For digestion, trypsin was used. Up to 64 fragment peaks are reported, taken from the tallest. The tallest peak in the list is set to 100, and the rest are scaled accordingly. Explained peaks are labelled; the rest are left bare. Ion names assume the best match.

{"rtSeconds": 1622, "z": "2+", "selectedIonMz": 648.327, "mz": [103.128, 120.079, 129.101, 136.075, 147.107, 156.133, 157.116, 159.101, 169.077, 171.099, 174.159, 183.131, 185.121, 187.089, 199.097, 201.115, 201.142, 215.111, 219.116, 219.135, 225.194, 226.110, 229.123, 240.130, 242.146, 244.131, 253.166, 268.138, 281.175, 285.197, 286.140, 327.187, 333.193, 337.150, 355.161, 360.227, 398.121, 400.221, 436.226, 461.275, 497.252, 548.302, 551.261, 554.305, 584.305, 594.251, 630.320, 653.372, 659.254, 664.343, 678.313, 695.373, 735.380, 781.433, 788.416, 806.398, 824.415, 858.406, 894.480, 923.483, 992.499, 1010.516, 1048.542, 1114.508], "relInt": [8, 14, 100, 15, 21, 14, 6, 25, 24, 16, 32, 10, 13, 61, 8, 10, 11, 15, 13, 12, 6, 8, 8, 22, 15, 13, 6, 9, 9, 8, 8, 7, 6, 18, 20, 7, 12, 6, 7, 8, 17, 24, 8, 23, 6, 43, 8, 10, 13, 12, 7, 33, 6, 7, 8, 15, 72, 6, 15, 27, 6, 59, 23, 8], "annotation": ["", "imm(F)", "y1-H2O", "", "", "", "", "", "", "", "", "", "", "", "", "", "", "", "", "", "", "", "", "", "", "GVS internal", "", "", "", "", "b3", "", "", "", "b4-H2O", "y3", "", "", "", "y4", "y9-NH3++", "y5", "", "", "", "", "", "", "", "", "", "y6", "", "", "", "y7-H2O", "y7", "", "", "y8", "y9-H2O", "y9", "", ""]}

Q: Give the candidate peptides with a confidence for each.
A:
* EGVSVEFSTNVK, probability 99%